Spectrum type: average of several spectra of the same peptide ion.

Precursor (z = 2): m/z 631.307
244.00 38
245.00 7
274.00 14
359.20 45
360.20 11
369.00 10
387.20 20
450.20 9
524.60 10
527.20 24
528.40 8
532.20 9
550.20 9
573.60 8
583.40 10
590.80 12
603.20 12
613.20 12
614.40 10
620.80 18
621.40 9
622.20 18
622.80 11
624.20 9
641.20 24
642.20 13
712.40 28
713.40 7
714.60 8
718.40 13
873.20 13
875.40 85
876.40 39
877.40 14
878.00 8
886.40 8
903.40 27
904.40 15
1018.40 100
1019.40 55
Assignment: SEGIYANPADPK (prob. 0.99)
Theoretical neutral mass: 1260.5986 Da
Explained intensity: 79%
Bonds covered: 7 of 11
Ions assigned:
y2	244.00
b3	274.00
y3	359.20
y3 13C	360.20
b4-H2O	369.00
b4	387.20
y5	527.20
b5-H2O	532.20
b5	550.20
b6-H2O	603.20
b6	621.40
p-H2O++	622.20
y6-NH3	624.20
y6	641.20
y7	712.40
y7 13C	713.40
b7-NH3	718.40
y8	875.40
y8 13C	876.40
b9-NH3	886.40
b9	903.40
b9 13C	904.40
b10	1018.40
b10 13C	1019.40

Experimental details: Sample organism: Danio rerio. Fragmentation method: CID. Fragments were measured at unit resolution, so match them within 0.5 m/z.